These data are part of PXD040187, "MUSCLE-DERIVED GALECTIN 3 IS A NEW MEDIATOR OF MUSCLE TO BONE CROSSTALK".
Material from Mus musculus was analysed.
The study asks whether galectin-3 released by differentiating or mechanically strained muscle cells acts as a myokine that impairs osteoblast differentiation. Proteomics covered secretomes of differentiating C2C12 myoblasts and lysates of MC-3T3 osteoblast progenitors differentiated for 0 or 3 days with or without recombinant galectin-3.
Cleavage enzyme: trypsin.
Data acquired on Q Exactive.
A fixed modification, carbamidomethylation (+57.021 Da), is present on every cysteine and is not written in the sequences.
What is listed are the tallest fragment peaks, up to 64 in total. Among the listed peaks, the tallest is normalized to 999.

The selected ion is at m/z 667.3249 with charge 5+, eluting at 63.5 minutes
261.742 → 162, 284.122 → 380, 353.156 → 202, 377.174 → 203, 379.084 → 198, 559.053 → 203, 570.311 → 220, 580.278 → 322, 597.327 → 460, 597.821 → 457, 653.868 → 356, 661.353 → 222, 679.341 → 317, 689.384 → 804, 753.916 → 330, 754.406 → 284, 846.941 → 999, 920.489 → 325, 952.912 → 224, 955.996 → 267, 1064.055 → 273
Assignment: SQHVQVEEGSEPDAFWEALGGKTAYRTSPR
ID confidence: highly likely, 90%
Next best: -
Modified residues: none
Chemical formula: C145H218N42O49
Bond coverage: 10 of 29
Protein match: Gelsolin (Gsn, P13020)
Protein's organism: Mus musculus
Order not shown by the fragments: S1-H3, V4-Q5, E7-D13, G20-R30
Annotation: 597.327 -> y11^2+; 653.868 -> y12^2+; 689.384 -> y13^2+; 753.916 -> y14^2+; 846.941 -> y15^2+; 920.489 -> y16^2+; 955.996 -> y17^2+; 353.156 -> b3; 580.278 -> b5; 679.341 -> b6; 661.353 -> b6-18; 284.122 -> PDA internal